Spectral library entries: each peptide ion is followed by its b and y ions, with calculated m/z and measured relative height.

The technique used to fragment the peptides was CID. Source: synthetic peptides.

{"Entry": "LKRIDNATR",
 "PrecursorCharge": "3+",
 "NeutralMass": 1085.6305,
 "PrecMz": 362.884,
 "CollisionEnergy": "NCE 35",
 "data": [[175.119, 3, "y1"], [242.186, 6, "b2"], [276.167, 12, "y2"], [313.703, 31, "b5^2+"], [345.182, 3, "y6^2+"], [347.204, 12, "y3"], [370.724, 2, "b6^2+"], [398.287, 3, "b3"], [406.243, 5, "b7^2+"], [423.233, 45, "y7^2+"], [456.767, 2, "b8^2+"], [461.247, 24, "y4"], [487.281, 100, "y8^2+"], [511.371, 3, "b4"], [576.274, 2, "y5"], [626.398, 2, "b5"]]}

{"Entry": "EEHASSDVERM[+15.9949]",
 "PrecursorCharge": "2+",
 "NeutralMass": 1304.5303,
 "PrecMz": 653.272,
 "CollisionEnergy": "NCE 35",
 "data": [[322.154, 7, "y2"], [378.643, 28, "b7^2+"], [396.151, 17, "b3"], [451.197, 10, "y3"], [467.188, 17, "b4"], [492.699, 10, "b9^2+"], [524.230, 100, "y9^2+"], [550.265, 28, "y4"], [554.221, 7, "b5"], [570.749, 21, "b10^2+"], [588.751, 17, "y10^2+"], [665.292, 10, "y5"], [752.324, 24, "y6"], [756.279, 10, "b7"], [839.356, 79, "y7"], [855.348, 3, "b8"], [910.393, 45, "y8"], [984.391, 7, "b9"], [1047.452, 3, "y9"]]}

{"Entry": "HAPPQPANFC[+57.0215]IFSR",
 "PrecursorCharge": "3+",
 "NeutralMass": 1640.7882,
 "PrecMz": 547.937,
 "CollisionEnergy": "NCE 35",
 "data": [[175.119, 5, "y1"], [202.108, 2, "b4^2+"], [209.103, 1, "b2"], [262.151, 10, "y2"], [266.137, 28, "b5^2+"], [306.156, 2, "b3"], [314.664, 29, "b6^2+"], [341.671, 2, "y5^2+"], [350.182, 48, "b7^2+"], [403.209, 3, "b4"], [407.204, 13, "b8^2+"], [409.219, 18, "y3"], [415.205, 11, "y6^2+"], [472.226, 23, "y7^2+"], [480.738, 51, "b9^2+"], [522.303, 18, "y4"], [531.267, 100, "b5"], [556.271, 80, "y9^2+"], [560.753, 9, "b10^2+"], [617.295, 23, "b11^2+"], [620.301, 2, "y10^2+"], [628.320, 3, "b6"], [682.334, 31, "y5"], [690.830, 36, "b12^2+"], [699.357, 14, "b7"], [717.353, 2, "y12^2+"], [734.346, 14, "b13^2+"], [752.872, 2, "y13^2+"], [813.400, 3, "b8"], [829.403, 17, "y6"], [943.445, 38, "y7"], [1014.483, 2, "y8"], [1111.535, 13, "y9"]]}

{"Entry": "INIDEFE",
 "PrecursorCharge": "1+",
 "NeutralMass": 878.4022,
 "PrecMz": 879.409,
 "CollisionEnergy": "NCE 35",
 "data": [[295.129, 4, "y2"], [341.218, 2, "b3"], [424.171, 2, "y3"], [456.245, 7, "b4"], [539.198, 7, "y4"], [585.288, 44, "b5"], [652.282, 16, "y5"], [732.356, 100, "b6"], [766.325, 3, "y6"]]}

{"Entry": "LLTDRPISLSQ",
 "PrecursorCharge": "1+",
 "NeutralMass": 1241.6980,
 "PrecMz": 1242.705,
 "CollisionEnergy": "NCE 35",
 "data": [[599.351, 17, "b5"], [644.361, 6, "y6"], [800.462, 100, "y7"], [809.488, 3, "b7"], [896.520, 3, "b8"], [915.489, 4, "y8"], [1009.604, 7, "b9"], [1016.537, 4, "y9"], [1096.636, 25, "b10"], [1129.621, 2, "y10"]]}

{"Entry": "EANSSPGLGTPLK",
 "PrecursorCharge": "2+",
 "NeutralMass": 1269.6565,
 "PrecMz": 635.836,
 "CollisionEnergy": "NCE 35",
 "data": [[315.130, 2, "b3"], [343.216, 3, "y7^2+"], [357.250, 20, "y3"], [391.742, 2, "y8^2+"], [402.162, 2, "b4"], [435.258, 15, "y9^2+"], [458.297, 9, "y4"], [489.194, 9, "b5"], [515.319, 23, "y5"], [535.796, 7, "y11^2+"], [571.314, 2, "y12^2+"], [628.403, 6, "y6"], [685.424, 3, "y7"], [756.352, 4, "b8"], [782.477, 100, "y8"], [813.374, 2, "b9"], [869.509, 20, "y9"], [914.421, 6, "b10"], [956.541, 10, "y10"], [1070.584, 6, "y11"], [1124.558, 2, "b12"]]}

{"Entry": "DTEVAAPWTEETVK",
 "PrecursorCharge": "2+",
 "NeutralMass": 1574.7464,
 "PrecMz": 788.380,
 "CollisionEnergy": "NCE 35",
 "data": [[346.124, 8, "b3"], [445.193, 15, "b4"], [476.271, 1, "y4"], [516.230, 25, "b5"], [530.769, 100, "y9^2+"], [587.267, 74, "b6"], [605.314, 3, "y5"], [615.822, 1, "y11^2+"], [680.343, 2, "y12^2+"], [684.320, 3, "b7"], [706.362, 5, "y6"], [730.867, 3, "y13^2+"], [870.399, 3, "b8"], [892.441, 2, "y7"], [971.447, 93, "b9"], [989.494, 69, "y8"], [1060.531, 34, "y9"], [1100.490, 3, "b10"], [1131.568, 25, "y10"], [1230.636, 4, "y11"], [1429.648, 12, "b13"]]}